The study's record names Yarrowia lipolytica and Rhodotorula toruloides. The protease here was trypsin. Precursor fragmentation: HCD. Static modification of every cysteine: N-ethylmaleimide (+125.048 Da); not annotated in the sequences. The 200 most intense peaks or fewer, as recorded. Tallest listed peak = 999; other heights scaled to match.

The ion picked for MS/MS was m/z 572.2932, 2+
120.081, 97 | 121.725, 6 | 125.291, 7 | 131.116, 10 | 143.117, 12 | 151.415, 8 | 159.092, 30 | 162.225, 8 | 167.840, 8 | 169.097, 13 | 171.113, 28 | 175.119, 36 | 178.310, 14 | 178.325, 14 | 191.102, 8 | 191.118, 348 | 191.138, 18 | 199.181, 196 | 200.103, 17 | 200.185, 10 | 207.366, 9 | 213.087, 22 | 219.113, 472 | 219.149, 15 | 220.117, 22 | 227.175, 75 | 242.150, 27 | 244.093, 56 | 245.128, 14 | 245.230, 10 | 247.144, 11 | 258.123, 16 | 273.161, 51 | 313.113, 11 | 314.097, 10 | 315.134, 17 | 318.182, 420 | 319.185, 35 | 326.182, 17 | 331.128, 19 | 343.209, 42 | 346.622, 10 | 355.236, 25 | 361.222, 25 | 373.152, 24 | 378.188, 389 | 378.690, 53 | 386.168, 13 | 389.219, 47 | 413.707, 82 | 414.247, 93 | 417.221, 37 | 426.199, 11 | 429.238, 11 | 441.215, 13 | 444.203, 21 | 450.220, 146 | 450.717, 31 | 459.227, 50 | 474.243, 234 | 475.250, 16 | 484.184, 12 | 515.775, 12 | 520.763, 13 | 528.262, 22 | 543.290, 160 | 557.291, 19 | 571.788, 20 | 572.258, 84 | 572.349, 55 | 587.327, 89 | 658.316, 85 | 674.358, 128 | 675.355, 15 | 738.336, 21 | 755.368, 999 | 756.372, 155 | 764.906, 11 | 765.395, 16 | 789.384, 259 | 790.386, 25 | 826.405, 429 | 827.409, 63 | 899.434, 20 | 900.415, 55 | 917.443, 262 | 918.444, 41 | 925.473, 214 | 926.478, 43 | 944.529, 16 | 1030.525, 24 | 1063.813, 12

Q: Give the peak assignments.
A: 120.081 is immonium F, 143.117 is VA-CO internal, 169.097 is AP internal, 171.113 is VA internal, 175.119 is y1, 191.118 is a2, 213.087 is PD internal, 219.113 is b2, 219.149 is FV-CO internal, 220.117 is b2 13C, 247.144 is FV internal, 318.182 is b3, 319.185 is b3 13C, 326.182 is y3-NH3, 343.209 is y3, 361.222 is a4, 378.188 is y7^2, 378.690 is y7^2 13C, 389.219 is b4, 413.707 is y8^2, 414.247 is y4, 528.262 is y10-NH3^2, 543.290 is y5, 658.316 is y6, 738.336 is y7-NH3, 755.368 is y7, 756.372 is y7 13C, 826.405 is y8, 827.409 is y8 13C, 925.473 is y9, 926.478 is y9 13C

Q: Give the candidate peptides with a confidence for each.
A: AFVAPDEAPAR (0.99)
Probable co-eluting peptide: LLQDSLGGNAR (2+, m/z 572.31): 227.175 is b2, 355.236 is b3, 417.221 is y4, 474.243 is y5, 557.291 is b5, 587.327 is y6, 674.358 is y7, 789.384 is y8, 917.443 is y9, 1030.525 is y10